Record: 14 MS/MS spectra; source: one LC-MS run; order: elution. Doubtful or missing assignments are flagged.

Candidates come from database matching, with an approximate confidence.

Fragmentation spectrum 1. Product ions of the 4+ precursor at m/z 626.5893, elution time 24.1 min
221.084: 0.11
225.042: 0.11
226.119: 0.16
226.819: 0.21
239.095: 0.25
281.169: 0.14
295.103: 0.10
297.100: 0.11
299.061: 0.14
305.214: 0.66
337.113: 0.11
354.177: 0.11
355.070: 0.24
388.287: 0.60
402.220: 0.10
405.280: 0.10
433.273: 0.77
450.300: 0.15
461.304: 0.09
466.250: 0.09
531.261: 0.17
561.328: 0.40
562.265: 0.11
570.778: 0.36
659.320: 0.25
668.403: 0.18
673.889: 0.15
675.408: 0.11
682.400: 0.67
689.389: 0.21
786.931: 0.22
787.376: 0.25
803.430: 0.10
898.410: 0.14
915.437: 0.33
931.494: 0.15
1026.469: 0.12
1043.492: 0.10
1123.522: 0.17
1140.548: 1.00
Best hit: (tmtpro)-QQQNQK(tmtpro)PQQQQNQNR, 99%
Modifications: a TMTpro tag on the N-terminus and a TMTpro tag on K6
Error: -0.6 ppm
Intensity explained: 71%
From protein: 2Fe-2S ferredoxin-type domain-containing protein (Bd1190, Q6MNQ1)
Residues the ladder does not order: N12-R15
Assignments:
1140.548	y9
433.273	b1
682.400	b6^2
305.214	whole tag
561.328	b2
570.778	y9^2
915.437	y7
659.320	y5
787.376	y6
786.931	y10^2
689.389	b3
531.261	y4
1123.522	y9-17
226.119	internal PQ
673.889	b6-17^2
931.494	b5
898.410	y7-17
1026.469	y8-17
354.177	internal PQQ
562.265	y9-17^2
675.408	internal NQK(tmtpro)
803.430	b4
1043.492	y8
405.280	a1

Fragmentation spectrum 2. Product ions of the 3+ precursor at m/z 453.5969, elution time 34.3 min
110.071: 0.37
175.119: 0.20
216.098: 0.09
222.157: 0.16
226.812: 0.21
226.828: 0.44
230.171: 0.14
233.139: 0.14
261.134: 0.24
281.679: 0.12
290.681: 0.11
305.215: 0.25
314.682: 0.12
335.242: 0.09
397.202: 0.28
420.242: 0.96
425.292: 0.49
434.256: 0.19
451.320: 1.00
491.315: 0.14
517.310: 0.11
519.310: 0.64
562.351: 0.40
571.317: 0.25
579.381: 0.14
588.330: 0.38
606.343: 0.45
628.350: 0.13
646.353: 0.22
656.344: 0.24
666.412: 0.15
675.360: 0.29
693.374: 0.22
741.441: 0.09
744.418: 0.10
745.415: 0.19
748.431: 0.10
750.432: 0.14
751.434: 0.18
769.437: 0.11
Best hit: (tmtpro)-DVSSSQK(tmtpro), 98%
Modifications: a TMTpro tag on the N-terminus and a TMTpro tag on K7
Error: -0.7 ppm
Intensity explained: 51%
From protein: HNH endonuclease (Bd2091, Q6MLC2)
Residues the ladder does not order: none
Assignments:
451.320	y1
420.242	b1
519.310	b2
606.343	b3
562.351	y2-17
588.330	b3-18
675.360	b4-18
305.215	whole tag
693.374	b4
666.412	y3
579.381	y2
491.315	a2
281.679	y2-17^2
216.098	internal SQ

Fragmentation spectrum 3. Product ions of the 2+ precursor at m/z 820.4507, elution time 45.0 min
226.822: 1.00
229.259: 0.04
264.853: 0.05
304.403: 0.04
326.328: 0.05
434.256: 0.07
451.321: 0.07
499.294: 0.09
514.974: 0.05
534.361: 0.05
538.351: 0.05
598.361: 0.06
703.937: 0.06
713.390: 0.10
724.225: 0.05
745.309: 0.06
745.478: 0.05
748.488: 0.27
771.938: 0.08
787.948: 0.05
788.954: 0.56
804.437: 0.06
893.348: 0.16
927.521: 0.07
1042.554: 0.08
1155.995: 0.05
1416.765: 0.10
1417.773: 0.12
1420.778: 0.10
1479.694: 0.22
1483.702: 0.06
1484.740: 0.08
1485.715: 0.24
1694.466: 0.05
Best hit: (tmtpro)-GHVDLTDM(ox)K(tmtpro), 90%
Modifications: a TMTpro tag on the N-terminus, oxidation on M8 and a TMTpro tag on K9
Error: -1.7 ppm
Intensity explained: 12%
From protein: Elongation factor G 2 (fusA2, Q6MP77)
Residues the ladder does not order: G1-H2, L5-T6
Assignments:
713.390	b4
499.294	b2
1042.554	b7
927.521	b6
451.321	y1
598.361	b3
534.361	y2-64

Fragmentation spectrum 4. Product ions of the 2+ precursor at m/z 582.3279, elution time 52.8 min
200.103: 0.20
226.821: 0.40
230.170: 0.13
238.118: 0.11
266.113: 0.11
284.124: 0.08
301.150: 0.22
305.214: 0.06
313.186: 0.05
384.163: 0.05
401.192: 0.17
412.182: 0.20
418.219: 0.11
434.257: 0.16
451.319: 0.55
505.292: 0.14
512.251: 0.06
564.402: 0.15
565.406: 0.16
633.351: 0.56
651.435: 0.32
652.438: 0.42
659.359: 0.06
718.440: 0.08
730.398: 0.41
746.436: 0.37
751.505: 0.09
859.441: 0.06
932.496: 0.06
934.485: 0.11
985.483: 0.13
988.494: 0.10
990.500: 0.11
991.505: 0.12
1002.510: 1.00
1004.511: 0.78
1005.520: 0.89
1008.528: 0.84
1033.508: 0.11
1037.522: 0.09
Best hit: (tmtpro)-EAQIWGR, 90%
Modifications: a TMTpro tag on the N-terminus
Error: -0.6 ppm
Intensity explained: 22%
From protein: PilZ domain-containing protein (Bd1996, Q6MLL2)
Residues the ladder does not order: W5-R7
Assignments:
633.351	b3
730.398	y6
746.436	b4
401.192	y3-17
434.257	b1
505.292	b2
418.219	y3
718.440	a4
305.214	whole tag
659.359	y5
313.186	internal AQI

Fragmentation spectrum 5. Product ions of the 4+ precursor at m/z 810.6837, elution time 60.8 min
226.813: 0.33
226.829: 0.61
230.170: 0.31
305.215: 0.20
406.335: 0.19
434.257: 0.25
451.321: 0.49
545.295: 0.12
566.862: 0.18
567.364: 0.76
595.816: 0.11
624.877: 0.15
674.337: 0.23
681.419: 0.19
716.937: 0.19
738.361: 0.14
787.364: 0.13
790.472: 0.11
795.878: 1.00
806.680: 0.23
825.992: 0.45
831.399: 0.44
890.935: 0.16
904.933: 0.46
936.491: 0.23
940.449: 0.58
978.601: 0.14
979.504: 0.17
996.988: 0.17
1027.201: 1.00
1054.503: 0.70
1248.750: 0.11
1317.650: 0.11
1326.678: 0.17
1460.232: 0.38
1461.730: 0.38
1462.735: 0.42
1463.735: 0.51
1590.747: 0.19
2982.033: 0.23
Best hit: (tmtpro)-EHNFTREQQDAFAIDSYK(tmtpro)K(tmtpro), 99%
Modifications: a TMTpro tag on the N-terminus, a TMTpro tag on K18 and a TMTpro tag on K19
Error: -4.2 ppm
Intensity explained: 23%
From protein: Acetyl-CoA acetyltransferase (AZI85_09435, A0A150WDL8)
Residues the ladder does not order: H2-R6, E7-D10, S16-K18
Assignments:
567.364	y4^2
451.321	y1
825.992	y9^2
434.257	b1
305.215	whole tag
681.419	y6^2
716.937	y7^2
624.877	y5^2
545.295	b6^2
790.472	y8^2
1248.750	y5

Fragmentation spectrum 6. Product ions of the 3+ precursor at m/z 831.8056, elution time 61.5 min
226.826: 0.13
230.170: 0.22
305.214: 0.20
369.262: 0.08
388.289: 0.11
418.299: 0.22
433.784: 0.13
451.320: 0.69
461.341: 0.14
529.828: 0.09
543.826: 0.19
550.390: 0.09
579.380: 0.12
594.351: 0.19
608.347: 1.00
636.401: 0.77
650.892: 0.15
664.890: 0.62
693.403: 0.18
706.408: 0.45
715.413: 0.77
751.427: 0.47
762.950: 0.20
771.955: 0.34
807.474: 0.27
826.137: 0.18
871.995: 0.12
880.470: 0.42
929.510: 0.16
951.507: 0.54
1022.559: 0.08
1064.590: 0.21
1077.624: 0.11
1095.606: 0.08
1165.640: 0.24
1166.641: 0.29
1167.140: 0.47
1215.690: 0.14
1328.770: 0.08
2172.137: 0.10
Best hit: (tmtpro)-K(tmtpro)EGYEITLAEDGQK(tmtpro), 99%
Modifications: a TMTpro tag on the N-terminus, a TMTpro tag on K1 and a TMTpro tag on K14
Error: +0.2 ppm
Intensity explained: 79%
From protein: Regulator protein pilR (pilR, Q6MMW0)
Residues the ladder does not order: G3-Y4
Assignments:
608.347	b5^2
715.413	b7^2
636.401	y3
451.320	y1
664.890	b6^2
951.507	y6
751.427	y4
706.408	b7-18^2
880.470	y5
771.955	b8^2
1166.641	y8 M+1
807.474	b9^2
1165.640	y8
1064.590	y7
305.214	whole tag
762.950	b8-18^2
543.826	b4^2
826.137	prec-17^3
929.510	b11^2
1215.690	b5
433.784	b2^2
579.380	y2
871.995	b10^2
1328.770	b6
369.262	b1^2

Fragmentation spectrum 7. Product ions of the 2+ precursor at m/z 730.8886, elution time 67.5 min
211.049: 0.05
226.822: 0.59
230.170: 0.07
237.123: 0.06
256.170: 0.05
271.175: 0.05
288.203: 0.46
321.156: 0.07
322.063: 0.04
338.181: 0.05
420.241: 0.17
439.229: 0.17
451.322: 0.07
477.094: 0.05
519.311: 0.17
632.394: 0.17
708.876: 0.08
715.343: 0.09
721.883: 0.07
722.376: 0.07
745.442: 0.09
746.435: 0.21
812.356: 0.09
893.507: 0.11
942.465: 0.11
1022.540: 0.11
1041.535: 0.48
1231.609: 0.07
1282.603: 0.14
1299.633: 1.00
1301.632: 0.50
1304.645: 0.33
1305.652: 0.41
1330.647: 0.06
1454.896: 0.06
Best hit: (tmtpro)-DVINFETYR, 99%
Modifications: a TMTpro tag on the N-terminus
Error: -0.4 ppm
Intensity explained: 34%
From protein: Uncharacterized protein (Bd3499, Q6MHP1)
Residues the ladder does not order: Y8-R9
Assignments:
1041.535	y8
746.435	b4
519.311	b2
420.241	b1
632.394	b3
439.229	y3
942.465	y7
1022.540	b6
893.507	b5
812.356	y6-17
715.343	y5
321.156	y2-17
722.376	prec-17^2
721.883	prec-18^2
338.181	y2

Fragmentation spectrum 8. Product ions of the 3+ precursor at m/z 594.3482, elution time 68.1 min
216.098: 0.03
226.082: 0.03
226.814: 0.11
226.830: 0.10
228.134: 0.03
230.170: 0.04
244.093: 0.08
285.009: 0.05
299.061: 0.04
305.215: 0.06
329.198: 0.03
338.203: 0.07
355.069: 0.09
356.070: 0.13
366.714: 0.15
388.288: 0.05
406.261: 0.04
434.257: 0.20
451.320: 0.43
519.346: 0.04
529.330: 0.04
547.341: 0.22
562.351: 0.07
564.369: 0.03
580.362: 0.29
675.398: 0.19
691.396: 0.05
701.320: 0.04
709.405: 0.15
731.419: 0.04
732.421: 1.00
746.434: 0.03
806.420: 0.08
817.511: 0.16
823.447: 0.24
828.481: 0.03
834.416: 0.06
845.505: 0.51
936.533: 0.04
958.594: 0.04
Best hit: (tmtpro)-EIQGLINEEK(tmtpro), 99%
Modifications: a TMTpro tag on the N-terminus and a TMTpro tag on K10
Error: +0.0 ppm
Intensity explained: 79%
From protein: Uncharacterized protein (Bd1473, Q6MMZ6)
Residues the ladder does not order: none
Assignments:
732.421	b4
845.505	b5
451.320	y1
580.362	y2
823.447	y4
547.341	b2
434.257	b1
675.398	b3
817.511	a5
709.405	y3
806.420	y4-17
244.093	internal NE
562.351	y2-18
305.215	whole tag
691.396	y3-18
936.533	y5
958.594	b6
529.330	b2-18
519.346	a2
406.261	a1
226.082	internal NE-18
828.481	b5-17
228.134	internal IN
216.098	internal NE-28

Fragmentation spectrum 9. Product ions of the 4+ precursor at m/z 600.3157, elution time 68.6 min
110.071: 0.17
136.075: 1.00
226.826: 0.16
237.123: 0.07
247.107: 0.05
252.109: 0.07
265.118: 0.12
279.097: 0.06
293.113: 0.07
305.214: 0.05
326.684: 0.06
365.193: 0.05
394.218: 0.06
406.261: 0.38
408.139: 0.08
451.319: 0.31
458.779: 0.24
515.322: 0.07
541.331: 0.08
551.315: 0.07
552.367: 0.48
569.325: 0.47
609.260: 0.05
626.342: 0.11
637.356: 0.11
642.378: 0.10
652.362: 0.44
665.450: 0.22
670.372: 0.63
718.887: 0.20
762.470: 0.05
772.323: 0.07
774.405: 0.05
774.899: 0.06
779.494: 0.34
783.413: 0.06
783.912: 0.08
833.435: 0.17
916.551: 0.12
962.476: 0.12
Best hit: (tmtpro)-TYTYEYDELHNLTK(tmtpro), 99%
Modifications: a TMTpro tag on the N-terminus and a TMTpro tag on K14
Error: -0.5 ppm
Intensity explained: 93%
From protein: Similar to cell wall-associated protein wapA (Bd0109, Q6MRH5)
Residues the ladder does not order: D7-E8
Assignments:
136.075	immonium Y
670.372	b3
552.367	y2
569.325	b2
652.362	b3-18
406.261	b1
779.494	y4
451.319	y1
458.779	y5^2
665.450	y3
718.887	y9^2
110.071	immonium H
833.435	b4
265.118	internal YT
916.551	y5
962.476	b5
637.356	y8^2
642.378	a3
783.912	y10^2 M+1
541.331	a2
408.139	internal EYD
237.123	internal YT-28
515.322	y6^2
252.109	internal HN
551.315	b2-18
293.113	internal YE
783.413	y10^2
774.899	y10-17^2
279.097	internal YD
247.107	internal YT-18
762.470	y4-17
305.214	whole tag
774.405	y10-18^2
365.193	internal LHN

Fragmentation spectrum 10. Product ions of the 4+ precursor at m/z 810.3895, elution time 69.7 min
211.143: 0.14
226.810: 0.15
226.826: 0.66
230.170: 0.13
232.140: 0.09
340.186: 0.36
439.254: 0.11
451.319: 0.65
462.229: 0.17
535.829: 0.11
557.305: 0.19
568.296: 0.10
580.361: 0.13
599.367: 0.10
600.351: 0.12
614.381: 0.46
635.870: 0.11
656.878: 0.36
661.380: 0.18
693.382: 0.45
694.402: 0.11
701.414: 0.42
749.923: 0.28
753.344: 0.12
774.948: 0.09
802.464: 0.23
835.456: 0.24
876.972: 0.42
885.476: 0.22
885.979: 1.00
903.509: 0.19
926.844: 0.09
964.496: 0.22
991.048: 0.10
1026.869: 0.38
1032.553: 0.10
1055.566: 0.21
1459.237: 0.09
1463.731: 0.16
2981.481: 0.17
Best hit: (tmtpro)-DAGIHHM(ox)YEMSTLIDDTM(ox)FNEK(tmtpro), 30%; or (tmtpro)-DAGIHHMYEM(ox)STLIDDTM(ox)FNEK(tmtpro), 30%
Localization is not certain.
Assignments, taking the likeliest candidate:
451.319	y1
661.380	b4
580.361	y2
753.344	b10^2
694.402	y3
Likely also present: (tmtpro)-M(ox)SK(tmtpro)VEADLNGTPIEVETTSYK(tmtpro), charge 4, m/z 810.94; its peaks: y2 614.381, y3 701.414, y4 802.464, y5 903.509, y6 1032.553

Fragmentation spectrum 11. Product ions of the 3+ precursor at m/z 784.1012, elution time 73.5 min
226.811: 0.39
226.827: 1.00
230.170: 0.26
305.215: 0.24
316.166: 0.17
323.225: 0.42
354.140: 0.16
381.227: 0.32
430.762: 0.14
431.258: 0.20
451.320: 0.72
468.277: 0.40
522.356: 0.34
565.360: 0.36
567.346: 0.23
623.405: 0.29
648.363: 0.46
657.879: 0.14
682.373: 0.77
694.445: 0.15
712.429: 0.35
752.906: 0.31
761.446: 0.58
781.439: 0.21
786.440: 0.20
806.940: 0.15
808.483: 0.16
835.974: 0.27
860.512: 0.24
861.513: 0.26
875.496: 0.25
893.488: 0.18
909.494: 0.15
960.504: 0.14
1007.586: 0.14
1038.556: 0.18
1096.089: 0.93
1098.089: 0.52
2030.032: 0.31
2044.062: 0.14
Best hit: (tmtpro)-GTNAIVFSYGEVNATAK(tmtpro), 99%
Modifications: a TMTpro tag on the N-terminus and a TMTpro tag on K17
Error: -0.3 ppm
Intensity explained: 28%
From protein: Large ribosomal subunit protein uL10 (rplJ, Q6MJ05)
Residues the ladder does not order: G1-A4, S8-V12
Assignments:
451.320	y1
761.446	b5
648.363	b4
522.356	y2
623.405	y3
861.513	b6 M+1
860.512	b6
305.215	whole tag
808.483	y5
694.445	y4
1007.586	b7

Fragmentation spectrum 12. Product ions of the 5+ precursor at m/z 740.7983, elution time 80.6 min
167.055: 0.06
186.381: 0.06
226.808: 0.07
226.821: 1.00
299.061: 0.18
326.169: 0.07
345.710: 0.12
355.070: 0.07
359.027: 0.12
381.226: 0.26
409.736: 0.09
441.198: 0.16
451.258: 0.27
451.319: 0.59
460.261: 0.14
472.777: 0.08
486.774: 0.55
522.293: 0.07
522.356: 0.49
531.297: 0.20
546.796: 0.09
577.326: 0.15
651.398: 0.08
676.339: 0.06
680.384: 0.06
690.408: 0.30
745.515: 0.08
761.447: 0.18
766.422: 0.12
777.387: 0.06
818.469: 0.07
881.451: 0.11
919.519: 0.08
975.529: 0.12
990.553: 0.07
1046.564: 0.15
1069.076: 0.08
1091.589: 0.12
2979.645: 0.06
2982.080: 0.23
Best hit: (tmtpro)-AGSGLAGTAASSSAGIPAEVAAHTVVAPLDDEAK(tmtpro), 90%
Modifications: a TMTpro tag on the N-terminus and a TMTpro tag on K34
Error: -1.6 ppm
Intensity explained: 39%
From protein: Glutamate-1-semialdehyde 2,1-aminomutase (hemL, Q6MHT9)
Residues the ladder does not order: A1-G4, A10-I16, P17-A27, P28-L29
Assignments:
451.319	y1
522.356	y2
690.408	b5
761.447	b6
441.198	internal PLDD
577.326	b4
1091.589	y7
766.422	y4
881.451	y5
919.519	b8
651.398	y3
1069.076	y18^2
818.469	b7
990.553	b9
326.169	internal PLD

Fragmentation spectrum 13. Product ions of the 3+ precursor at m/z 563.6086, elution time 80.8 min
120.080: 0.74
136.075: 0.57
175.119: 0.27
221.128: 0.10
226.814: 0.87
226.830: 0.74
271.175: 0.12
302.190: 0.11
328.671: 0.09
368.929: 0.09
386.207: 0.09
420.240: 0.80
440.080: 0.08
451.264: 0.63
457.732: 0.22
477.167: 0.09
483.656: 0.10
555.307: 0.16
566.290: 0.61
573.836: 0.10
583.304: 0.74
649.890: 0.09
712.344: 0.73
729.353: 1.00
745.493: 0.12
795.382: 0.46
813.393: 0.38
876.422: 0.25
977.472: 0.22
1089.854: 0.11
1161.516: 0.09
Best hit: (tmtpro)-DYETFYDYLR, 99%
Modifications: a TMTpro tag on the N-terminus
Error: -0.9 ppm
Intensity explained: 71%
From protein: Molybdopterin oxidoreductase, iron-sulfur binding subunit (hmoA, Q6MML9)
Residues the ladder does not order: Y8-L9
Assignments:
729.353	y5
420.240	b1
120.080	immonium F
583.304	b2
712.344	b3
451.264	y3
566.290	y4
136.075	immonium Y
795.382	b4-18
813.393	b4
175.119	y1
876.422	y6
977.472	y7
555.307	a2
271.175	y2-17

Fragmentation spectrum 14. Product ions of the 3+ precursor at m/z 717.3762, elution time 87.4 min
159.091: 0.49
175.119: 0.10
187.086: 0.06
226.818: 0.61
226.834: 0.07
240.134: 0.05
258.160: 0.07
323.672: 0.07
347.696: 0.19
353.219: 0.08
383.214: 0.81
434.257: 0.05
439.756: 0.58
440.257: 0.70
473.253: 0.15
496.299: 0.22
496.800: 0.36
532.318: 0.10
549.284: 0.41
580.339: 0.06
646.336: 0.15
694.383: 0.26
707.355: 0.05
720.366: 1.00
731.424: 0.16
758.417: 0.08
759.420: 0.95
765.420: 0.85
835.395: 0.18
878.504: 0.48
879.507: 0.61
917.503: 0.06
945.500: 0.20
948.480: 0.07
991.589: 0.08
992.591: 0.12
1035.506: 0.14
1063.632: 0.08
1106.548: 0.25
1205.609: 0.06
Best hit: (tmtpro)-EDPLWVASIDPATFER, 99%
Modifications: a TMTpro tag on the N-terminus
Error: +2.4 ppm
Intensity explained: 39%
From protein: Recombinase (Bd2271, Q6MKV6)
Residues the ladder does not order: P11-E15
Assignments:
720.366	y6
759.420	b4
159.091	immonium W
549.284	b2
1106.548	y10
945.500	b5
835.395	y7
731.424	a4
646.336	b3
1035.506	y9
175.119	y1
948.480	y8
917.503	a5
1205.609	y11
434.257	b1

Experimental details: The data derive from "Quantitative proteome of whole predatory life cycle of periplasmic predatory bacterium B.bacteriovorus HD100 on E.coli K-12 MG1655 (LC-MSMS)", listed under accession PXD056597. Sampled organism(s): Bdellovibrio bacteriovorus HD100. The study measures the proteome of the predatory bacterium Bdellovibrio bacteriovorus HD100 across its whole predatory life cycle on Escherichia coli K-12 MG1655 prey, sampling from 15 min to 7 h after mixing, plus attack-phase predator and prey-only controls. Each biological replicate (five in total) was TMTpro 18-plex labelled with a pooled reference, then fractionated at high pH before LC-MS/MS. Conditions of this sample: strain: HD100 and K-12 MG1655; material: cell pellet; genotype: wild type; medium: Ca/HEPES buffer. The digesting enzyme was trypsin. Source instrument: Orbitrap Fusion Lumos.